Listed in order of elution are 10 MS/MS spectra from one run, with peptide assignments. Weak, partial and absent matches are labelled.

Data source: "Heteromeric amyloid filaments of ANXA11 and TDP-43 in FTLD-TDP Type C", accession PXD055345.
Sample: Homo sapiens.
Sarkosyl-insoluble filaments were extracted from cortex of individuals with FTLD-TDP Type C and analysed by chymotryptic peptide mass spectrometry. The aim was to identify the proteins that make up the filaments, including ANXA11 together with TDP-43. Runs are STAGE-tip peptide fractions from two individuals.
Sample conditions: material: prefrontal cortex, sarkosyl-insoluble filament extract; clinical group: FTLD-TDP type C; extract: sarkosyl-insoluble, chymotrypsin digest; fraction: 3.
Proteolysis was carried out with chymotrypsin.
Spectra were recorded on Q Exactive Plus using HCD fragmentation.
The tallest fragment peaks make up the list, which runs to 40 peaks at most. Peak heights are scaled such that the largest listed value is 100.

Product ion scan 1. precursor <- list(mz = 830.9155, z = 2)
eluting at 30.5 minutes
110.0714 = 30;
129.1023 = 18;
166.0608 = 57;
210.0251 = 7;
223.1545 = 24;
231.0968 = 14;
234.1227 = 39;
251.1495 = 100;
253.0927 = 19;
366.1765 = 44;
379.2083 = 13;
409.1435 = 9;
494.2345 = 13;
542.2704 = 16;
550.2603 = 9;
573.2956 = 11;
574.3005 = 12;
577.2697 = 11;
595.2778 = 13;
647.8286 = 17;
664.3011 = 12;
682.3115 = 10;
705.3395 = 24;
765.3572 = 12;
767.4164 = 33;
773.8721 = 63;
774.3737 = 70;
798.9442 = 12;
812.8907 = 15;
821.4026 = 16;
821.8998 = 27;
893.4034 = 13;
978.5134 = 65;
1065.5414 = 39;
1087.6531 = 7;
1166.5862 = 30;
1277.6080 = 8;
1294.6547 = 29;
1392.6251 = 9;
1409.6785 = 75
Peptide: IHDQTSPNPKYRGF as its M+1 isotope [99%]
Mods: none; Bond coverage: 9 of 13; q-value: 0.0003; Stretches of unproven order: P7-N8, P9-K10, R12-F14
Assignments: {"379.21": "y3", "542.27": "y4", "767.42": "y6", "978.51": "y8", "1065.54": "y9", "1166.59": "y10", "1294.65": "y11", "647.83": "y11^2+", "1409.68": "y12", "705.34": "y12^2+", "773.87": "y13^2+", "251.15": "b2", "366.18": "b3", "494.23": "b4", "595.28": "b5", "682.31": "b6", "893.40": "b8", "765.36": "y13-NH3^2+", "577.27": "b5-H2O", "664.30": "b6-H2O", "223.15": "a2", "821.40": "p-H2O^2+", "821.90": "p-NH3^2+", "253.09": "HD internal", "110.07": "immonium H", "774.37": "y13^2+ isotope"}

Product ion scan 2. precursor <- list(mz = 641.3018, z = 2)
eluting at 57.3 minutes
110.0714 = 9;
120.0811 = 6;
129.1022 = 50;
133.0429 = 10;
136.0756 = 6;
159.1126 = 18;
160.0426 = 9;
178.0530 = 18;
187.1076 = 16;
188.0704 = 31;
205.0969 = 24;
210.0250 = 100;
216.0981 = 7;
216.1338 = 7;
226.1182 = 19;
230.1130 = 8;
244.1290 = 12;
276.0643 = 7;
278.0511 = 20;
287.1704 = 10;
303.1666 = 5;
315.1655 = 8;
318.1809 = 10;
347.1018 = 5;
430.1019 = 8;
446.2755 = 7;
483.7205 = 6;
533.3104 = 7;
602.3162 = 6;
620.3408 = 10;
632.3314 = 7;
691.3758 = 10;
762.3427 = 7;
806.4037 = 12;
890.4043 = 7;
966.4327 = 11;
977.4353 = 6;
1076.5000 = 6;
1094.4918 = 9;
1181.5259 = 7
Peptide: VSGAC(cam)DASSKLW as its M+1 isotope [99%]
Mods: carbamidomethylation on C5; Bond coverage: 11 of 11; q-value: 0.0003; Stretches of unproven order: none
Assignments: {"205.10": "y1", "318.18": "y2", "446.28": "y3", "533.31": "y4", "620.34": "y5", "691.38": "y6", "806.40": "y7", "966.43": "y8", "483.72": "y8^2+", "1094.49": "y10", "1181.53": "y11", "187.11": "b2", "244.13": "b3", "315.17": "b4", "1076.50": "b11", "226.12": "b3-H2O", "159.11": "a2", "216.13": "a3", "287.17": "a4", "216.10": "SGA internal", "303.17": "SSK internal", "347.10": "AC(cam)D internal", "133.04": "immonium C(cam)"}

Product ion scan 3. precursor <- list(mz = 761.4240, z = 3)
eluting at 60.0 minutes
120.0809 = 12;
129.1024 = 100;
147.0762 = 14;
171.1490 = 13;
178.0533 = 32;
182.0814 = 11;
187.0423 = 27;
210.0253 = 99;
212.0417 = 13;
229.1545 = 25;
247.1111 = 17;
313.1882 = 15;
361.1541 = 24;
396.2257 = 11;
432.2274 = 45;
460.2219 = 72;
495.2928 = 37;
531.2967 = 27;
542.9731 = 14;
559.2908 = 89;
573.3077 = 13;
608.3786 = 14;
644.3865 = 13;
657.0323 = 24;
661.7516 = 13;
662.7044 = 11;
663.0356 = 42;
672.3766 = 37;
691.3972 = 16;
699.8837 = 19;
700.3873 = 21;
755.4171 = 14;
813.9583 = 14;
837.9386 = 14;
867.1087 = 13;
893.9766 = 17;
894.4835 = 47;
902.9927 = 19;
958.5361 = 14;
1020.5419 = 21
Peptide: KISEKEEVTTREVSGIKALY as its M+2 isotope [60%]
Assignments: {"182.08": "y1", "573.31": "b10^2+", "893.98": "b16^2+", "902.99": "y16-H2O^2+", "894.48": "b16^2+ isotope"}

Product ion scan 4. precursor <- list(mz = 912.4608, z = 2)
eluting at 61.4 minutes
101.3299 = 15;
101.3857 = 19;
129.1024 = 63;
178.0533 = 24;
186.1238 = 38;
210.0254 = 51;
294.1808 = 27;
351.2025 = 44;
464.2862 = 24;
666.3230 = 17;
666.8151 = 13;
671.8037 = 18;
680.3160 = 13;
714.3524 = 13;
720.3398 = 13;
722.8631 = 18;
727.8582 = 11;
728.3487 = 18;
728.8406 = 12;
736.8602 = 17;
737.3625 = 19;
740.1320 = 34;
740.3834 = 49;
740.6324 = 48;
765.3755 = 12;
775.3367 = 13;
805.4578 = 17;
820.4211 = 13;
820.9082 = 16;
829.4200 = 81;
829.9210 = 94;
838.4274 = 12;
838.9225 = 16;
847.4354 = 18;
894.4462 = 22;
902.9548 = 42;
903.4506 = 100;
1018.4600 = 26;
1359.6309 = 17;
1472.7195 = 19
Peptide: EGERAMTKDNNLLGKF as its M+1 isotope [99%]
Mods: none; Bond coverage: 7 of 15; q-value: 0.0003; Stretches of unproven order: G2-T7, K8-D9, N10-L12
Assignments: {"294.18": "y2", "351.20": "y3", "464.29": "y4", "805.46": "y7", "847.44": "y15^2+", "775.34": "b7", "1018.46": "b9", "1359.63": "b12", "680.32": "b12^2+", "1472.72": "b13", "736.86": "b13^2+", "765.38": "b14^2+", "829.42": "b15^2+", "838.43": "y15-H2O^2+", "838.92": "y15-NH3^2+", "671.80": "b12-NH3^2+", "727.86": "b13-H2O^2+", "728.35": "b13-NH3^2+", "820.42": "b15-H2O^2+", "820.91": "b15-NH3^2+", "902.95": "p-H2O^2+", "186.12": "GK internal", "737.36": "b13^2+ isotope", "829.92": "b15^2+ isotope", "903.45": "p-H2O^2+ isotope"}

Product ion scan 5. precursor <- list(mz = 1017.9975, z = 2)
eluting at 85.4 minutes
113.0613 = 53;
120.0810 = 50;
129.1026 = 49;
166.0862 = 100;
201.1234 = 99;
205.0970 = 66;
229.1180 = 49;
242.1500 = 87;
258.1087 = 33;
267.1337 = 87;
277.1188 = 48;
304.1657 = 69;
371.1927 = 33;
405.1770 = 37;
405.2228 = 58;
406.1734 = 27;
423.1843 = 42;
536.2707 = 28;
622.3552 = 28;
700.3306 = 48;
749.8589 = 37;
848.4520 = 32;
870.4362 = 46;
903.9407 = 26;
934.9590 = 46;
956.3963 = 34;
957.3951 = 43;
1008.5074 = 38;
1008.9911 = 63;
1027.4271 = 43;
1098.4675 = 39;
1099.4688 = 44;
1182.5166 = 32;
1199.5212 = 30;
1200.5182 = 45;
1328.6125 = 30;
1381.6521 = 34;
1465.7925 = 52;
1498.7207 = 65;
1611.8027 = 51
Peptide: DLTDTGSHEAATKAVLQEF as its M+2 isotope [90%]
Mods: none; Bond coverage: 8 of 18; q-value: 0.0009; Stretches of unproven order: D1-L2, T3-E9, K13-V15, Q17-E18
Assignments: {"166.09": "y1", "423.18": "y3", "536.27": "y4", "229.12": "b2", "956.40": "b9", "1027.43": "b10", "1098.47": "b11", "1199.52": "b12", "277.12": "y2-H2O", "405.18": "y3-H2O", "201.12": "a2", "371.19": "LQE internal", "120.08": "immonium F", "957.40": "b9 isotope", "1099.47": "b11 isotope", "1200.52": "b12 isotope"}

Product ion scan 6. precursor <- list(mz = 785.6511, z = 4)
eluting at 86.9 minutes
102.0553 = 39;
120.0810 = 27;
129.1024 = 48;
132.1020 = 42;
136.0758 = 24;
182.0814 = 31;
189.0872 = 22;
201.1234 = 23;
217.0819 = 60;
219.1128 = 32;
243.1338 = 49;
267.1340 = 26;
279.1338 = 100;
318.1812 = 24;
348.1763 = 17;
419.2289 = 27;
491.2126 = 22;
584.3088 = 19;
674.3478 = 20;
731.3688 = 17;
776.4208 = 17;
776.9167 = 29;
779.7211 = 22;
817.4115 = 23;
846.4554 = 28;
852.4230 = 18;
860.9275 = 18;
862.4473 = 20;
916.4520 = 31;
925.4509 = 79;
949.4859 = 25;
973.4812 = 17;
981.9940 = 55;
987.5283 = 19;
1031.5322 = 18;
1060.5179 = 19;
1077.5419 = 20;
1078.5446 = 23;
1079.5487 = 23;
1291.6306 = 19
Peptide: FTKTEELNREVATNSELVQSGKSEISEL as its M+1 isotope [90%]
Mods: none; Bond coverage: 10 of 27; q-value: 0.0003; Stretches of unproven order: F1-V11, A12-N14, G21-I25, S26-E27
Assignments: {"132.10": "y1", "348.18": "y3", "862.45": "y8", "949.49": "y9", "1077.54": "y10", "674.35": "b11^2+", "817.41": "b14^2+", "860.93": "b15^2+", "925.45": "b16^2+", "981.99": "b17^2+", "1031.53": "b18^2+", "243.13": "y2-H2O", "1060.52": "y10-NH3", "1079.55": "y20-H2O^2+", "852.42": "b15-NH3^2+", "916.45": "b16-H2O^2+", "973.48": "b17-NH3^2+", "189.09": "SE-CO internal", "201.12": "IS internal", "217.08": "SE internal", "102.06": "immonium E", "120.08": "immonium F", "1078.54": "y10 isotope"}

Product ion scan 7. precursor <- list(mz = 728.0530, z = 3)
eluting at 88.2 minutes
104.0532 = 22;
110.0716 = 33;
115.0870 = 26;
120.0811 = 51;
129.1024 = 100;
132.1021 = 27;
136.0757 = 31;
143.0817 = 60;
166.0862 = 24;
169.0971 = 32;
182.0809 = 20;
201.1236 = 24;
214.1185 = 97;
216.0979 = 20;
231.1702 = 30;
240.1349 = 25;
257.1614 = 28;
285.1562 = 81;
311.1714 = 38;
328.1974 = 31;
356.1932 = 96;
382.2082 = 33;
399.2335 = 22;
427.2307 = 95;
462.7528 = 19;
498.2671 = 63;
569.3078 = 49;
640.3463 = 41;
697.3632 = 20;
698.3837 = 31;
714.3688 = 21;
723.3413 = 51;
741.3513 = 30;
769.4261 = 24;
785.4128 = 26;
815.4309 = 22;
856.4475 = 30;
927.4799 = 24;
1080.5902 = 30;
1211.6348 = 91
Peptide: AAAAAAAAAAGRVGMPGVSAGGNTVL [99%]
Mods: none; Bond coverage: 13 of 25; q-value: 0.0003; Stretches of unproven order: A10-R12, V13-G14, P16-T24
Assignments: {"132.10": "y1", "231.17": "y2", "143.08": "b2", "214.12": "b3", "285.16": "b4", "356.19": "b5", "427.23": "b6", "498.27": "b7", "569.31": "b8", "640.35": "b9", "462.75": "b12^2+", "1080.59": "b14", "1211.63": "b15", "856.45": "y10-H2O", "115.09": "a2", "257.16": "a4", "328.20": "a5", "399.23": "a6", "201.12": "TV internal", "216.10": "NT internal", "104.05": "immonium M"}

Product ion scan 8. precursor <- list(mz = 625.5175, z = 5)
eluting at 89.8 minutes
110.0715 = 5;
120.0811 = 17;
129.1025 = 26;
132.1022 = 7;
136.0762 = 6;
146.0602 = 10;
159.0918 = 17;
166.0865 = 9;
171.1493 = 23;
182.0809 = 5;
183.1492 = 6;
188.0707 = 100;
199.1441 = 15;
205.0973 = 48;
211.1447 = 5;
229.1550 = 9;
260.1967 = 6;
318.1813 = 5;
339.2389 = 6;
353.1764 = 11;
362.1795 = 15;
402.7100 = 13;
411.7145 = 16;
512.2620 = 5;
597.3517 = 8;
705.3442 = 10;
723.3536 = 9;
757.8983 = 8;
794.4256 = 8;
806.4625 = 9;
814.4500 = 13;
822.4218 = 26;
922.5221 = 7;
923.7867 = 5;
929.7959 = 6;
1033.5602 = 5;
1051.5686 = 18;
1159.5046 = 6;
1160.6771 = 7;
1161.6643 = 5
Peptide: HRSGSPTVPIKPPC(cam)IPN(deam)GKENFSGGTSLW as its M+2 isotope [50%] / HRSGSPTVPIKPPC(cam)IPNGKEN(deam)FSGGTSLW as its M+2 isotope [10%]
Assignments, taking the likeliest candidate: {"205.10": "y1", "318.18": "y2", "723.35": "b7", "362.18": "b7^2+", "822.42": "b8", "411.71": "b8^2+", "757.90": "b14^2+", "705.34": "b7-H2O", "353.18": "b7-H2O^2+", "402.71": "b8-H2O^2+", "794.43": "a8", "339.24": "PIK internal", "110.07": "immonium H", "120.08": "immonium F", "159.09": "immonium W"}

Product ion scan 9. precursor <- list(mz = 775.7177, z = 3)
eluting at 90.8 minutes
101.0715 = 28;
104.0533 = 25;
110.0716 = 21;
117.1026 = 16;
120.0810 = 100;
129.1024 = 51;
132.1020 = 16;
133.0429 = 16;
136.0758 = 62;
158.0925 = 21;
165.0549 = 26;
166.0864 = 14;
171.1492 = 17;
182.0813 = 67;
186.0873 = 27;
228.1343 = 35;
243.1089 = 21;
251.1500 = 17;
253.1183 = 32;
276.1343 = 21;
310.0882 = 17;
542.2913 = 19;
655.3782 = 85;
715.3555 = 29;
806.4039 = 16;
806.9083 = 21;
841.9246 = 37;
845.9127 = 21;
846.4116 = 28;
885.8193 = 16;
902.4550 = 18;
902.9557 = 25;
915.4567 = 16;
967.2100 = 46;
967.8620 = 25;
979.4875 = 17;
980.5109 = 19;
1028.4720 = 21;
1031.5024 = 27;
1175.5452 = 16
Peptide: VQGKEIPLDKEMQDAFQNAY as its M+1 isotope [90%]
Mods: none; Bond coverage: 9 of 19; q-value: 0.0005; Stretches of unproven order: V1-Q2, G3-E5, P7-D14
Assignments: {"182.08": "y1", "253.12": "y2", "228.13": "b2", "542.29": "b5", "655.38": "b6", "806.40": "b14^2+", "841.92": "b15^2+", "915.46": "b16^2+", "979.49": "b17^2+", "158.09": "QG-CO internal", "186.09": "QG internal", "243.11": "QN internal", "276.13": "FQ internal", "101.07": "immonium Q", "104.05": "immonium M", "120.08": "immonium F", "136.08": "immonium Y", "806.91": "b14^2+ isotope"}

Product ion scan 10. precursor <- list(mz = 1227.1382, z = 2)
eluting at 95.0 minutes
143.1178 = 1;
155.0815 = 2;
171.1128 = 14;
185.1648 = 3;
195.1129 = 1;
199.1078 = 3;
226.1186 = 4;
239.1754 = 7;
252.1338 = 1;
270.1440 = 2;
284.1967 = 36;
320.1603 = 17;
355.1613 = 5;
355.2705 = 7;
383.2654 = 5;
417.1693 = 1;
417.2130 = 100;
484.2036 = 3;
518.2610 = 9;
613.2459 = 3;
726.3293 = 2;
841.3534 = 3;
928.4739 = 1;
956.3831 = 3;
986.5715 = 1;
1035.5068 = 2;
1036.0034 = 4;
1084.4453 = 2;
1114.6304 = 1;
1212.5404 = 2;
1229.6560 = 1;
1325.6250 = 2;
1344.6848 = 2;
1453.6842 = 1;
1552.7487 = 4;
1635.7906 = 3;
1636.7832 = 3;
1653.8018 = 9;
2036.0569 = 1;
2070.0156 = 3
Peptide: VALVPQEEELDDQKIQVTPPGF as its M+1 isotope [90%]
Mods: none; Bond coverage: 10 of 21; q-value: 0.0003; Stretches of unproven order: V1-A2, P5-L10, K14-V17, P20-F22
Assignments: {"320.16": "y3", "417.21": "y4", "518.26": "y5", "986.57": "y9", "1114.63": "y10", "1229.66": "y11", "1344.68": "y12", "2070.02": "y18", "1035.51": "y18^2+", "171.11": "b2", "284.20": "b3", "383.27": "b4", "2036.06": "b18", "143.12": "a2", "355.27": "a4", "155.08": "PG internal", "195.11": "PP internal", "199.11": "TP internal", "226.12": "PQ internal", "252.13": "PPG internal", "355.16": "PQE internal", "484.20": "PQEE internal", "613.25": "PQEEE internal", "726.33": "PQEEEL internal", "1036.00": "y18^2+ isotope"}